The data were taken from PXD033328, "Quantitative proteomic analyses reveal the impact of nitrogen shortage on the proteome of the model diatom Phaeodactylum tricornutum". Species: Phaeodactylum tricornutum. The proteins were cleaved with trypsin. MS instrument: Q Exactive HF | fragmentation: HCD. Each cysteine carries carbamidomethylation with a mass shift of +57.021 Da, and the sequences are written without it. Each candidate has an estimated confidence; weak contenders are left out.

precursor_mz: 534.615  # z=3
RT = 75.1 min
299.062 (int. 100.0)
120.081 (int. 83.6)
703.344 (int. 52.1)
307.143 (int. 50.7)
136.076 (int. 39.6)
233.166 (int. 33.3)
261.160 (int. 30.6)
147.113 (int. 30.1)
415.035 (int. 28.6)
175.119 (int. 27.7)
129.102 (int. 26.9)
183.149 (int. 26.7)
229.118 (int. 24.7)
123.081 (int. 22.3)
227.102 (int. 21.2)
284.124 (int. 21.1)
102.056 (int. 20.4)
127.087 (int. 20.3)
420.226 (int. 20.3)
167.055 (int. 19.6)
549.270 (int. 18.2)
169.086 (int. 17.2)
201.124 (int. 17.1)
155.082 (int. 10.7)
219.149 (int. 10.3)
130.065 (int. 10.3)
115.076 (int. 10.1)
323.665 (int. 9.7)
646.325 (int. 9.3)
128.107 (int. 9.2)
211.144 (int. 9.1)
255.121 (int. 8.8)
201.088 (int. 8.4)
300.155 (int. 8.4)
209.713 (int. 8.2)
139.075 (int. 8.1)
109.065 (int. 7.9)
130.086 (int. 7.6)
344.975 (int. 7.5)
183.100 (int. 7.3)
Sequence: LFVEAEPLGPELCK
Conf.: 99%
Formula: C73H116N16O22S | Calculated mass: 1600.8171 Da | Explained intensity: 47% | Bonds covered: 7 of 13 | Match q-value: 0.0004 | Species: Phaeodactylum tricornutum | Observed mass: 1600.823 Da | Residues whose order the peaks leave open: L1-F2, V3-L8
Interpreted peaks: y_1+ 147.113 | y_2+ 307.143 | y_3+ 420.226 | y_4+ 549.270 | y_5+ 646.325 | y_5++ 323.665 | y_6+ 703.344 | b_2+ 261.160 | y_1-H2O+ 129.102 | y_1-NH3+ 130.086 | a_2+ 233.166 | internal GPE 284.124 | internal VEA 300.155 | imm(E) 102.056 | imm(F) 120.081